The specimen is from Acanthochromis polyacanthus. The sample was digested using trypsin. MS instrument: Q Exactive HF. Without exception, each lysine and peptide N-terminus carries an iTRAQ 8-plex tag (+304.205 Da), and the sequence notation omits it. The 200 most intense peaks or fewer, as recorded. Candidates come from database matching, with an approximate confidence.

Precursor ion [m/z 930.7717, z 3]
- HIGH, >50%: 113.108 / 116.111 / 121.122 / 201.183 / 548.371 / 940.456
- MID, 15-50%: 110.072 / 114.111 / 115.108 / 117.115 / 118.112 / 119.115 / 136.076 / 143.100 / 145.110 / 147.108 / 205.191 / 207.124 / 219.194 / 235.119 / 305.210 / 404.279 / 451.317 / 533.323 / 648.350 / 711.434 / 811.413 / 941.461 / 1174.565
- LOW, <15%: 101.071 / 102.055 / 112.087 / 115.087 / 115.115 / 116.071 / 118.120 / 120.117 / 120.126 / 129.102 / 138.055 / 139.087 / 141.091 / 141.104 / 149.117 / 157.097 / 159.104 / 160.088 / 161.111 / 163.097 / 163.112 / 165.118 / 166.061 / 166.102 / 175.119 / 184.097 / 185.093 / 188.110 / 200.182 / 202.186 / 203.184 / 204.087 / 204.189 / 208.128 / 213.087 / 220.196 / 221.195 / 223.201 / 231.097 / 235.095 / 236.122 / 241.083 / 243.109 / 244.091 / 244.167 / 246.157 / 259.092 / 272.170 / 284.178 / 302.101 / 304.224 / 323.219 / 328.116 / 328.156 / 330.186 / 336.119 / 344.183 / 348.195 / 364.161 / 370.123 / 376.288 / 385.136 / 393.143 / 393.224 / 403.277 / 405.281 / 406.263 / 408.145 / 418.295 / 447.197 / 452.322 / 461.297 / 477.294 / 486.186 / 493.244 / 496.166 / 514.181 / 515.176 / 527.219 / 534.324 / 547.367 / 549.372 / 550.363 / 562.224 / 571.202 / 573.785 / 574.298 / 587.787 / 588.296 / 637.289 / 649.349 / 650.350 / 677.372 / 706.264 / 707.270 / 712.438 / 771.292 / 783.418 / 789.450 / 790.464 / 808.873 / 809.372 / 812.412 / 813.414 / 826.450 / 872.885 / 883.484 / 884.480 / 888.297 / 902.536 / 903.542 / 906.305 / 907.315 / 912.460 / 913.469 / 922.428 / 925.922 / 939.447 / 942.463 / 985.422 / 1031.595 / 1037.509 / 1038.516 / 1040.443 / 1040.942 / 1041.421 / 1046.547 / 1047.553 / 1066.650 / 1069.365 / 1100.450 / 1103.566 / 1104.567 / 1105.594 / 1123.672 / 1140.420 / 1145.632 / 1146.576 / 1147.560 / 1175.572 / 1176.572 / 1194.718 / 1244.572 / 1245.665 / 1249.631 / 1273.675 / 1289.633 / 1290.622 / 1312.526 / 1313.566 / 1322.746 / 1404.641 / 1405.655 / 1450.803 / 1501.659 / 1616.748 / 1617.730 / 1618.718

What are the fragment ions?
- 451.317: y1
- 548.371: y2
- 711.434: y3
- 883.484: y5
- 1046.547: y6
- 1103.566: y7
- 1289.633: y9
- 1616.748: y12
- 808.873: y12(2+)
- 925.922: y14(2+)
- 404.279: b1
- 533.323: b2
- 648.350: b3
- 811.413: b4
- 940.456: b5
- 1037.509: b6
- 1174.565: b7
- 587.787: b7(2+)
- 1501.659: b10
- 872.885: b13(2+)
- 1040.443: b16(2+)
- 376.288: a1
- 783.418: a4
- 912.460: a5
- 1146.576: a7
- 185.093: int(PD-CO)
- 207.124: int(PH-CO)
- 213.087: int(PD)
- 235.119: int(PH)
- 244.091: int(GEG)
- 302.101: int(N[+0.9840]GE)
- 328.116: int(PDN[+0.9840])
- 336.119: int(YGD)
- 364.161: int(EPH)
- 385.136: int(PDN[+0.9840]G)
- 393.143: int(GYGD)
- 447.197: int(PHPD)
- 514.181: int(PDN[+0.9840]GE)
- 562.224: int(PHPDN[+0.9840])
- 571.202: int(PDN[+0.9840]GEG)
- 102.055: E immonium
- 110.072: H immonium
- 136.076: Y immonium
- 305.210: whole tag
- 113.108: tag reporter
- 114.111: tag reporter
- 115.108: tag reporter
- 115.115: tag reporter
- 116.111: tag reporter
- 117.115: tag reporter
- 118.112: tag reporter
- 118.120: tag reporter
- 119.115: tag reporter
- 120.117: tag reporter
- 121.122: tag reporter
- 208.128: int(PH-CO) isotope
- 236.122: int(PH) isotope
- 405.281: b1 isotope
- 452.322: y1 isotope
- 534.324: b2 isotope
- 549.372: y2 isotope
- 649.349: b3 isotope
- 650.350: b3 2nd isotope
- 712.438: y3 isotope
- 809.372: y12(2+) isotope
- 812.412: b4 isotope
- 813.414: b4 2nd isotope
- 884.480: y5 isotope
- 913.469: a5 isotope
- 941.461: b5 isotope
- 942.463: b5 2nd isotope
- 1038.516: b6 isotope
- 1040.942: b16(2+) isotope
- 1047.553: y6 isotope
- 1104.567: y7 isotope
- 1175.572: b7 isotope
- 1176.572: b7 2nd isotope

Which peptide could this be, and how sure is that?
VEDYEPHPDN[+0.9840]GEGYGDYPK (very high)

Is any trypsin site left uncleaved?
No.